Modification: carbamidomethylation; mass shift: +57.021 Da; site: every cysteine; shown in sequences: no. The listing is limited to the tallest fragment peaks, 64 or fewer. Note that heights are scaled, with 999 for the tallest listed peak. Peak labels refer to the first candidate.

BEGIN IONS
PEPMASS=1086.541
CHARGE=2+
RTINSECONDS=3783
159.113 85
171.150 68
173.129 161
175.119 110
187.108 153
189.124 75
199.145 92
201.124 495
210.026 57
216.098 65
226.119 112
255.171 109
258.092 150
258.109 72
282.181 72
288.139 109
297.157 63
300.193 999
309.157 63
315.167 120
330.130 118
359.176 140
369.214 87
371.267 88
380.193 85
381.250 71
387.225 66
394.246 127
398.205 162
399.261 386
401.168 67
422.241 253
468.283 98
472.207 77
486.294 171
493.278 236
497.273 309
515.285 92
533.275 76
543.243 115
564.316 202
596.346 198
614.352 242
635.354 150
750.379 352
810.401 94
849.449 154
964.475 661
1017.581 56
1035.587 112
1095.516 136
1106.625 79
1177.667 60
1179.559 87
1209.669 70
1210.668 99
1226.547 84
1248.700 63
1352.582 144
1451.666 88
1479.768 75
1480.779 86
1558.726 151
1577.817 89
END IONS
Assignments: y2 = 189.124, y17 = 1558.726, b2 = 201.124, b3 = 300.193, b4 = 399.261, b5 = 486.294, b6 = 614.352, b11 = 1035.587, b12 = 1106.625, b13 = 1177.667, b14 = 1248.700, b17 = 1577.817, y4-H2O = 315.167, b3-H2O = 282.181, b4-H2O = 381.250, b5-H2O = 468.283, b6-H2O = 596.346, b11-H2O = 1017.581, a2 = 173.129, a4 = 371.267, AAD internal = 258.109, PGPG internal = 309.157, DVD internal = 330.130, QPGP internal = 380.193, ADVD internal = 401.168, PGPGI internal = 422.241, PGPGIA internal = 493.278
Top candidate: SLVVSQPGPGIAAADVDMMGSVA (secure, 99%)
Bond coverage: 11 of 22
Protein: Putative Efflux transporter, membrane fusion protein (NITINOP_0488, A0A0S4KQK5)
Location: 12-34
Organism: Candidatus Nitrospira
Cleavage: one end was not made by the enzyme
Order not fixed by the main ion series: S1-L2, P7-I11, D15-D17, M18-S21, V22-A23

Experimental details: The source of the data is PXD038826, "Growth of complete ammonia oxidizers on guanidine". Organism(s): Candidatus Nitrospira inopinata. Cells lysed in urea/thiourea, reduced with DTT, alkylated with iodoacetamide, trypsin digested, desalted on C18 ZipTips; nanoLC-MS on Q Exactive HF, Orbitrap MS 350-1550 m/z at 120,000 resolution. Protein cleavage by trypsin. Peptides were fragmented with HCD and the spectra were recorded on Q Exactive HF.